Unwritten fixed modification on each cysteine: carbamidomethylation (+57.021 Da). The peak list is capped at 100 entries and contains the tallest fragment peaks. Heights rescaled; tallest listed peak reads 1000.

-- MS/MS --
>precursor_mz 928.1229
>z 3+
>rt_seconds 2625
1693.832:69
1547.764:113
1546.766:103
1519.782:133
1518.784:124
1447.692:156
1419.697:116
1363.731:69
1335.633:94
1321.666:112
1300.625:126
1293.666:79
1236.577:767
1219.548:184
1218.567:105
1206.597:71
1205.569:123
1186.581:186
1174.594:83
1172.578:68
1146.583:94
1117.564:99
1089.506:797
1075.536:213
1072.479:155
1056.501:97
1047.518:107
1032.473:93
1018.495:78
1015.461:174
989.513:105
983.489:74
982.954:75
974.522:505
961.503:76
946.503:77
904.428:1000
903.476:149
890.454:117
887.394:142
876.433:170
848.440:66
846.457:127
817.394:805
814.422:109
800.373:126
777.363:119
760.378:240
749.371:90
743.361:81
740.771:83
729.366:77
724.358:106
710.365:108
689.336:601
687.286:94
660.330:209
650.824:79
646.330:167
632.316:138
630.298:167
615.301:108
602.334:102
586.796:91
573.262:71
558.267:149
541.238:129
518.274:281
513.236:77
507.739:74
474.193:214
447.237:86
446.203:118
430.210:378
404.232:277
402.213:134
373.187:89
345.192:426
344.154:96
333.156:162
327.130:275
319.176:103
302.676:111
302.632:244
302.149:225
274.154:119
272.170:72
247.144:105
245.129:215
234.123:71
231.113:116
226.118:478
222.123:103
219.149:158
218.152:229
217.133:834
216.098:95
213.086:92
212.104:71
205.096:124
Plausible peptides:
1) AGPFGQLFRPDNFVFGQSGAGNNWAK 0.50
2) AGPFGQIFRPDNFVFGQSGAGNNWAK 0.50
Leucine and isoleucine cannot be told apart here.
Neutral mass: 2781.347 Da
Fragment ions, assuming the first:
205.096	internal-FG
213.086	internal-PD
216.098	internal-QS
217.133	internal-PF-CO
218.152	y2
219.149	internal-FV-CO
226.118	b3
245.129	internal-PF
247.144	internal-FV
302.149	internal-GPF
327.130	internal-PDN
333.156	internal-FGQ
344.154	internal-QSGA
345.192	a4
373.187	b4
402.213	a5
404.232	y3
430.210	b5
507.739	y10-H2O++
518.274	y4
541.238	b6-NH3
558.267	b6
573.262	internal-PDNFV
632.316	y5
650.824	b12++
689.336	y6
724.358	b13++
743.361	y7-NH3
760.378	y7
800.373	y8-NH3
817.394	y8
887.394	y9-NH3
904.428	y9
974.522	b9
982.954	y18++
983.489	b18++
1015.461	y10-NH3
1032.473	y10
1047.518	b20++
1056.501	y19++
1072.479	y11-NH3
1089.506	y11
1186.581	b11
1205.569	y22++
1218.567	y12-H2O
1219.548	y12-NH3
1236.577	y12
1300.625	b12
1335.633	y13
1447.692	b13
1518.784	a14
1519.782	a14 13C
1546.766	b14
1547.764	b14 13C
1693.832	b15

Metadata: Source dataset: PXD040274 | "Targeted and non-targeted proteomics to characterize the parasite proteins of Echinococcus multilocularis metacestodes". The sample was prepared from Echinococcus multilocularis. The sample: material: metacestode vesicle tissue; method: nanoLC C18, Q Exactive, data-dependent label-free. Digest: trypsin. Spectra were acquired by HCD fragmentation.